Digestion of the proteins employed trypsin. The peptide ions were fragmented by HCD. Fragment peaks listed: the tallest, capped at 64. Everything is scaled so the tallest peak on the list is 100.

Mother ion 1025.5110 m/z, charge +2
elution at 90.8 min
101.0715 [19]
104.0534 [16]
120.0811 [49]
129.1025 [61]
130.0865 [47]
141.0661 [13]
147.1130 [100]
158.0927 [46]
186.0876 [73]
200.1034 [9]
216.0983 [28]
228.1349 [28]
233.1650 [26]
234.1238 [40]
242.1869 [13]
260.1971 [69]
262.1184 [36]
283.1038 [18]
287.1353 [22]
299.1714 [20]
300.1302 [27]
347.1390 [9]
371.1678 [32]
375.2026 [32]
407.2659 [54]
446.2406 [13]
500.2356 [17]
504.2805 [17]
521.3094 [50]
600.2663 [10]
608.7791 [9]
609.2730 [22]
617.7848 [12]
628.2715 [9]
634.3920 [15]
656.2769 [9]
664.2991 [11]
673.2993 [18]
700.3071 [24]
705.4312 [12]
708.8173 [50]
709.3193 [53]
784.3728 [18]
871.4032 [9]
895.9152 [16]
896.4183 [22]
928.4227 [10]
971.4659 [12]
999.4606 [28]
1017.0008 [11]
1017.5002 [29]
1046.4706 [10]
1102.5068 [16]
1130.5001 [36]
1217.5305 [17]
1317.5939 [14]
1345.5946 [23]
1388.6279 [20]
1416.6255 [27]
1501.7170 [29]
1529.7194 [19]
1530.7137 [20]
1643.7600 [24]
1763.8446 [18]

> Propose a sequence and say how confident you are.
{"NANAQERSGAMSQALNFIK": "confident, 99%"}

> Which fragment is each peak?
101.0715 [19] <immonium Q>
104.0534 [16] <immonium M>
120.0811 [49] <immonium F>
129.1025 [61] <y1-18>
130.0865 [47] <y1-17>
141.0661 [13] <?>
147.1130 [100] <y1>
158.0927 [46] <a2>
186.0876 [73] <b2>
200.1034 [9] <internal AQ>
216.0983 [28] <internal SQ>
228.1349 [28] <internal LN>
233.1650 [26] <?>
234.1238 [40] <internal NF-28>
242.1869 [13] <y2-18>
260.1971 [69] <y2>
262.1184 [36] <internal NF>
283.1038 [18] <b3-17>
287.1353 [22] <internal SQA>
299.1714 [20] <internal ALN>
300.1302 [27] <b3>
347.1390 [9] <internal MSQ>
371.1678 [32] <b4>
375.2026 [32] <internal LNF>
407.2659 [54] <y3>
446.2406 [13] <internal ALNF>
500.2356 [17] <b10(2+)>
504.2805 [17] <y4-17>
521.3094 [50] <y4>
600.2663 [10] <b12-18(2+)>
608.7791 [9] <?>
609.2730 [22] <b12(2+)>
617.7848 [12] <?>
628.2715 [9] <b6>
634.3920 [15] <y5>
656.2769 [9] <?>
664.2991 [11] <b13-18(2+)>
673.2993 [18] <b13(2+)>
700.3071 [24] <b14-17(2+)>
705.4312 [12] <y6>
708.8173 [50] <b14(2+)>
709.3193 [53] <b14(2+) 13C>
784.3728 [18] <b7>
871.4032 [9] <b8>
895.9152 [16] <b17(2+)>
896.4183 [22] <b17(2+) 13C>
928.4227 [10] <b9>
971.4659 [12] <a10>
999.4606 [28] <b10>
1017.0008 [11] <precursor-17(2+)>
1017.5002 [29] <?>
1046.4706 [10] <?>
1102.5068 [16] <a11>
1130.5001 [36] <b11>
1217.5305 [17] <b12>
1317.5939 [14] <a13>
1345.5946 [23] <b13>
1388.6279 [20] <a14>
1416.6255 [27] <b14>
1501.7170 [29] <a15>
1529.7194 [19] <b15>
1530.7137 [20] <b15 13C>
1643.7600 [24] <b16>
1763.8446 [18] <?>

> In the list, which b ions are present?
b2, b3, b4, b6, b7, b8, b9, b10, b11, b12, b13, b14, b15, b16 and b17.

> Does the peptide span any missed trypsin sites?
No cut occurred after R7, so the count is 1.